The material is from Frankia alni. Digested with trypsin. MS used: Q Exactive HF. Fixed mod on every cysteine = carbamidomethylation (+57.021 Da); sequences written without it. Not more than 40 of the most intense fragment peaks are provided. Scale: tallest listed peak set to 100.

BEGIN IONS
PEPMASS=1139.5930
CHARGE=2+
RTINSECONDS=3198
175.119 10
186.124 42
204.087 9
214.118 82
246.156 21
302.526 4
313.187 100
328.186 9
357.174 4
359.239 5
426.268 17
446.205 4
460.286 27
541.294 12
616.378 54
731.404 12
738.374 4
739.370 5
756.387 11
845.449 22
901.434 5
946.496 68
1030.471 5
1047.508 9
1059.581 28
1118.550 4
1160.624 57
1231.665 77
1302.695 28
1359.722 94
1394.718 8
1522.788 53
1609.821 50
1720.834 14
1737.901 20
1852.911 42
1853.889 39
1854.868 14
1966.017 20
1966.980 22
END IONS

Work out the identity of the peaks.
175.119: y1 +R
246.156: y2 +A
359.239: y3 +I
460.286: y4 +T
616.378: y6 +GV
731.404: y7 +D
845.449: y8 +N
946.496: y9 +T
1059.581: y10 +I
1160.624: y11 +T
1231.665: y12 +A
1302.695: y13 +A
1359.722: y14 +G
1522.788: y15 +Y
1609.821: y16 +S
1852.911: y18 +DQ
214.118: b2 +NV
313.187: b3 +V
426.268: b4 +I
541.294: b5 +D
756.387: b7 +QS
1047.508: b10 +YGA
1118.550: b11 +A
1720.834: y17-NH3
738.374: b7-H2O
739.370: b7-NH3
901.434: b8-H2O
1030.471: b10-NH3
186.124: a2
328.186: int(VID)
357.174: int(IDQ)

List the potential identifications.
NVVIDQSYGAATITNDGVTIAR
Certainty: firm

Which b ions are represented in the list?
b2, b3, b4, b5, b7, b10 and b11.

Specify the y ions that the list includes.
y1, y2, y3, y4, y6, y7, y8, y9, y10, y11, y12, y13, y14, y15, y16 and y18.

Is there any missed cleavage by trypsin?
None.

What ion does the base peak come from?
m/z 313.187 is b3: the first 3 residues (NVV), charge 1+.